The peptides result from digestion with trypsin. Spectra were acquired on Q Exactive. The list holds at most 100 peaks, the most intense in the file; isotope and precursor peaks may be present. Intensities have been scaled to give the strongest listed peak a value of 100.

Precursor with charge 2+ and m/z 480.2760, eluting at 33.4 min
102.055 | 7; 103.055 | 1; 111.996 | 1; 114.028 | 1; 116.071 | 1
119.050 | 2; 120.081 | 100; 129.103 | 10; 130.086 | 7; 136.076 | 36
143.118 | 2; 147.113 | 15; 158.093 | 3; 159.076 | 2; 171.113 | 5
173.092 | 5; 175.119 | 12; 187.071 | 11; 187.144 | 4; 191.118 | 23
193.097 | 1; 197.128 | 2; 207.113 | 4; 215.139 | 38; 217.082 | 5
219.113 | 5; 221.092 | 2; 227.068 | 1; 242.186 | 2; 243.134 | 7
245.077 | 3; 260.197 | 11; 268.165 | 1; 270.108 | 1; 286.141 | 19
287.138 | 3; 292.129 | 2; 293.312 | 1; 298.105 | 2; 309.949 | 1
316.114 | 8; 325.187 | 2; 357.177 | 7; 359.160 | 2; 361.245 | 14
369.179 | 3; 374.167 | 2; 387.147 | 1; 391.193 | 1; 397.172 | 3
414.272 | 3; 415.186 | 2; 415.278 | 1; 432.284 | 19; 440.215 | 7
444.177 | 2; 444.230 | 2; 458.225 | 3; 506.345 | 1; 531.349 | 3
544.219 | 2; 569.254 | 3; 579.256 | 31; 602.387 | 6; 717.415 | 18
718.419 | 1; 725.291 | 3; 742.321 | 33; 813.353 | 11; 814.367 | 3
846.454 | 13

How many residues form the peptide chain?
A total of 9 residues.

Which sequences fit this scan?
#1 IEDAVATLK | confident

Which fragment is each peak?
- 215.14: a2
- 432.28: y4
- 286.14: int DAV
- 717.42: y7
- 147.11: y1
- 361.25: y3
- 846.45: y8
- 260.20: y2
- 129.10: y1-H2O
- 316.11: int EDA
- 243.13: b2
- 357.18: int DAVA
- 130.09: y1-NH3
- 102.06: Imm-E
- 602.39: y6
- 414.27: y4-H2O
- 531.35: y5
- 415.19: int EDAV
- 242.19: y2-H2O
- 298.11: int EDA-H2O
- 415.28: y4-H2O isotope
- 718.42: y7 isotope
Probable second peptide in the scan: FAYGMSER [z=2] - y1 175.12, b2 219.11, y3 391.19, y5 579.26, y6 742.32, y7 813.35